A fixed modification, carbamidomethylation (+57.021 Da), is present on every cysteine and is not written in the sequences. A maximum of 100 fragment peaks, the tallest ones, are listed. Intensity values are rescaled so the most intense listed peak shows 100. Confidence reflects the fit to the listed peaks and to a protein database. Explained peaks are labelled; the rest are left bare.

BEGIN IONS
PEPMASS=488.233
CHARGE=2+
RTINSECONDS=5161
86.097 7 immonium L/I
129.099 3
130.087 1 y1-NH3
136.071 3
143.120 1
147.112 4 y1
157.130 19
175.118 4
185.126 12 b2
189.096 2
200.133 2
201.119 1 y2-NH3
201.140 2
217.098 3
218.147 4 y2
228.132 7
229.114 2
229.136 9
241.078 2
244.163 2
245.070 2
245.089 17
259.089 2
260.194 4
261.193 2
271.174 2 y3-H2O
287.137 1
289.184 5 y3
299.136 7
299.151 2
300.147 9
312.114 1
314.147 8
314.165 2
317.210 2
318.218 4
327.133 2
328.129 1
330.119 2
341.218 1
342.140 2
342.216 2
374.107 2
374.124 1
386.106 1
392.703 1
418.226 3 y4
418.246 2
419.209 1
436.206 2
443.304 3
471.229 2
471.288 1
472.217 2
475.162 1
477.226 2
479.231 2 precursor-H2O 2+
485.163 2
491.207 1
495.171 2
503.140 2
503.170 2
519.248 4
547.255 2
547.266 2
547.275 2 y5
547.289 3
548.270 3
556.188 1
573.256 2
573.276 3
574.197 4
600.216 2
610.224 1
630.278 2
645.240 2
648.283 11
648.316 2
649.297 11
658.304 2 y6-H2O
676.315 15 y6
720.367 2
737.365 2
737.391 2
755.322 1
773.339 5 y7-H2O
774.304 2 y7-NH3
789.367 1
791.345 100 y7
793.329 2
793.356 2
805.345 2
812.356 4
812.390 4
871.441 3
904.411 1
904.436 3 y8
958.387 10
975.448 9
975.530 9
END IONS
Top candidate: ALDEEEAAK
Probability correct: 99%
PTMs: none
Formula: C40H66N10O18
Theoretical neutral mass: 974.4557 Da
Matched intensity: 38%
Bonds covered: 8 of 8
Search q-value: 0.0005
Protein match: DNA 3'-5' helicase (BB413_04585, A0A2A6XGU0)
Location: 699-707
Organism: Helicobacter pylori
Neutral mass: 974.451 Da
Order taken from the database: none

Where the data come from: The sample: organism: Helicobacter pylori. Digestion was done with trypsin.